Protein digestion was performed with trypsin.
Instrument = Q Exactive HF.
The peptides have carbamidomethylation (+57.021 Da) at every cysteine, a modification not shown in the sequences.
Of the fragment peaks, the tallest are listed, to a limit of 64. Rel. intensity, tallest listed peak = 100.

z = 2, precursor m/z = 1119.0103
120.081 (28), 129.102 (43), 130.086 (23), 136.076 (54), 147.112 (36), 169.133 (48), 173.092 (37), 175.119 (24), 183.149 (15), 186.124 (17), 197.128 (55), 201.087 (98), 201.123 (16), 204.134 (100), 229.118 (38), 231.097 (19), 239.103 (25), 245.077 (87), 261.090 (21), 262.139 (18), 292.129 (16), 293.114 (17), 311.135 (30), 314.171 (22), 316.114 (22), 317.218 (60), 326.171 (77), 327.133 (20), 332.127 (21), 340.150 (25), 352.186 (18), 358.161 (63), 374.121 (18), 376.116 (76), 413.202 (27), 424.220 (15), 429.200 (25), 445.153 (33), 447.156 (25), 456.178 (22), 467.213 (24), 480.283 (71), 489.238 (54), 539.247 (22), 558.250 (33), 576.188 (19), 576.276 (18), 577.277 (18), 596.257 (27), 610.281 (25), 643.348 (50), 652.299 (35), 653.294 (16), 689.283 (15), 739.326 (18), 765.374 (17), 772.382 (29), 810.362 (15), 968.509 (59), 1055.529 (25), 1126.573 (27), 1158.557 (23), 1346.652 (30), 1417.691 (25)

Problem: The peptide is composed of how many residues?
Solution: It contains 20 residues.

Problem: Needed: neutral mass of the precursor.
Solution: Taking the proton mass 1.00728 off the m/z and then multiplying by 2 gives 2236.006 Da.

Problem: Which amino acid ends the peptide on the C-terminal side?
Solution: Lysine, i.e. K.

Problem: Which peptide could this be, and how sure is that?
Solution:
  AEIDEMMAGYASPVEYYIGK 99%

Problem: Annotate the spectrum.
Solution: 147.112 = y1; 204.134 = y2; 317.218 = y3; 480.283 = y4; 643.348 = y5; 772.382 = y6; 968.509 = y8; 1055.529 = y9; 1126.573 = y10; 1346.652 = y12; 1417.691 = y13; 201.087 = b2; 314.171 = b3; 429.200 = b4; 558.250 = b5; 689.283 = b6; 129.102 = y1-H2O; 130.086 = y1-NH3; 186.124 = y2-H2O; 173.092 = a2; 292.129 = AGY internal; 326.171 = PVE internal; 340.150 = EID-H2O internal; 358.161 = EID internal; 376.116 = DEM internal; 413.202 = SPVE internal; 456.178 = EYY internal; 489.238 = PVEY internal; 652.299 = PVEYY internal; 136.076 = Y immonium

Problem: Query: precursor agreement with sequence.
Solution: Calculation gives m/z 1119.0107, hence an error of -0.3 ppm.

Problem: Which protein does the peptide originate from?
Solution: Phosphoenolpyruvate synthase (ppsA, B4EX56, Proteus mirabilis), residues 540 to 559.

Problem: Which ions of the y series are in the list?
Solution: y1, y2, y3, y4, y5, y6, y8, y9, y10, y12 and y13.